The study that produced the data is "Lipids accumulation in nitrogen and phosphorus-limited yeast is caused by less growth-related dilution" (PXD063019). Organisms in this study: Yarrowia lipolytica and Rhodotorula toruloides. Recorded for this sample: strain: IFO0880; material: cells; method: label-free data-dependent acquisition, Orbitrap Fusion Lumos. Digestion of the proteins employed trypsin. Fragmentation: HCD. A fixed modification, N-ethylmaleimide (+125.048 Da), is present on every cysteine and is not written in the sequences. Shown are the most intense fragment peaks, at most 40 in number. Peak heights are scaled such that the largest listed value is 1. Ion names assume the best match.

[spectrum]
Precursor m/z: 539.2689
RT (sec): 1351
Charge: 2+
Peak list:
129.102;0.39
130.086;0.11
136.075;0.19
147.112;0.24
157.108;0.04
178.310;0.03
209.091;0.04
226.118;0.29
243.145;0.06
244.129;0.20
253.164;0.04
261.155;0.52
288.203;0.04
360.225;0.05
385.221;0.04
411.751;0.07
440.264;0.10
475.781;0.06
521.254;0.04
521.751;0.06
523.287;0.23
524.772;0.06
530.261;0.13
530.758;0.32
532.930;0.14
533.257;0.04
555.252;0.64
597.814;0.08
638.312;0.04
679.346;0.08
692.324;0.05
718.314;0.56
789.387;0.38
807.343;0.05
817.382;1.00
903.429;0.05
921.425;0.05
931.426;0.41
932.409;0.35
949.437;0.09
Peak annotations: 147.11 is y1 +K; 261.16 is y2 +N; 360.23 is y3 +V; 523.29 is y4 +Y; 638.31 is y5 +D; 921.43 is y8 +GPE; 555.25 is b5; 718.31 is b6 +Y; 817.38 is b7 +V; 931.43 is b8 +N; 129.10 is y1-H2O; 130.09 is y1-NH3; 243.15 is y2-H2O; 244.13 is y2-NH3; 789.39 is a7; 903.43 is a8; 530.26 is parent-H2O^2+; 530.76 is parent-NH3^2+; 136.08 is imm(Y)
Shortlist:
- RGPEDYVNK	0.99
Calculated monoisotopic mass: 1076.5251 Da
Error: -1.7 ppm
Cleavages seen: 6 of 8
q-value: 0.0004
Stretches of unproven order: G2-E4